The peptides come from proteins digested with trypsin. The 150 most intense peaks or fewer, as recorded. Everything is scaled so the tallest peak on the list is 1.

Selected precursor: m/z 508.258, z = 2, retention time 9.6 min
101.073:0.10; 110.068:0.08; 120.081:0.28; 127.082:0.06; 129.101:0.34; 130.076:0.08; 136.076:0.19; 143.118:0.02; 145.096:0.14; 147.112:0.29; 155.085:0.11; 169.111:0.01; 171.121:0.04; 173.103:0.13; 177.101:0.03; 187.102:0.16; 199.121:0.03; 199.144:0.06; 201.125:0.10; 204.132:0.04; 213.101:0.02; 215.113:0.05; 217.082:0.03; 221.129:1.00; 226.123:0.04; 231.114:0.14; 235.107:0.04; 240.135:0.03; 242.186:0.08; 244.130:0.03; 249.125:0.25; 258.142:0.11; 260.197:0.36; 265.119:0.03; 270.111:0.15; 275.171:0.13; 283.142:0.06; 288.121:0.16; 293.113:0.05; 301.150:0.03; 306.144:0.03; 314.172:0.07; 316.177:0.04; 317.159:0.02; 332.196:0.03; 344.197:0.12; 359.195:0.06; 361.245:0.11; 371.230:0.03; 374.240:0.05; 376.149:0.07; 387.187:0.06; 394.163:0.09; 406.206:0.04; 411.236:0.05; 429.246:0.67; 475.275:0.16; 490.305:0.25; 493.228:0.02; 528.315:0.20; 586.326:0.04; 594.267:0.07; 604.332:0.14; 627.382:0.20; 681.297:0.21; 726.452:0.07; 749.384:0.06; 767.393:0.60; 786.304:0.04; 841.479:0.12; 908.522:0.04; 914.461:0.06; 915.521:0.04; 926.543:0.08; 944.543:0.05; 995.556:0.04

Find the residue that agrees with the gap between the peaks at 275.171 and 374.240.
Observed 99.069, residue mass 99.068, matched to valine (V).

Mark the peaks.
m/z 147.112: y1 +K
m/z 275.171: y2 +Q
m/z 374.240: y3 +V
m/z 604.332: y5 +ET
m/z 767.393: y6 +Y
m/z 914.461: y7 +F
m/z 249.125: b2 +TF
m/z 129.101: y1-H2O
m/z 258.142: y2-NH3
m/z 749.384: y6-H2O
m/z 231.114: b2-H2O
m/z 221.129: a2
m/z 376.149: YET-H2O internal
m/z 394.163: YET internal
m/z 493.228: YETV internal
m/z 120.081: imm. F
m/z 136.076: imm. Y

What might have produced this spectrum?
TFYETVQK
Chance of being right: 99%
Looks chimeric with: ATDVVVPGAGK, charge 2, m/z 507.28; its peaks: b3 288.121, b4 387.187, y5 429.246, y6 528.315, y7 627.382, y8 726.452, y9 841.479